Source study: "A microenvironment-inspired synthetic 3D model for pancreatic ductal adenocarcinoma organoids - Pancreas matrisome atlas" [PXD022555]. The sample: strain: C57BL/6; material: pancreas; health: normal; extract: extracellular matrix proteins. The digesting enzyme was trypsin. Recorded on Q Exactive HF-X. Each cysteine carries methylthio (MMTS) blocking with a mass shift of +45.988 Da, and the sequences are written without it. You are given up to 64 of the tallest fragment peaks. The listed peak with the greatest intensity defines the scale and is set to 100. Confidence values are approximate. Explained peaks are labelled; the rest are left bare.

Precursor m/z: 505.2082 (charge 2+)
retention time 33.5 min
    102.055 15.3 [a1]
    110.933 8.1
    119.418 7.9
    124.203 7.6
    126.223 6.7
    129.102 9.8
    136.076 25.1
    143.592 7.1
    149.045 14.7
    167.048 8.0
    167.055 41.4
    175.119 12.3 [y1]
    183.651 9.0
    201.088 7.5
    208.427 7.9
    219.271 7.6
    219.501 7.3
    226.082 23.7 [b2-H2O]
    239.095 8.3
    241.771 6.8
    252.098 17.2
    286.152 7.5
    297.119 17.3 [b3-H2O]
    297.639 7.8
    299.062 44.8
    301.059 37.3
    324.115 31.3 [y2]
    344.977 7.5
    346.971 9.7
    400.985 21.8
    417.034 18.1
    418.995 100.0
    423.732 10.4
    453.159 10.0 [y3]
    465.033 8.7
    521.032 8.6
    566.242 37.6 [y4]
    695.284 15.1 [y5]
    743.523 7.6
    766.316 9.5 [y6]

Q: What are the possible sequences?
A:
#1 ENAELECR 99%

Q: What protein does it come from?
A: Keratin, type I cuticular Ha1 (Krt31, Q61765), residues 80 to 87 (other genes whose proteins hold it: 2).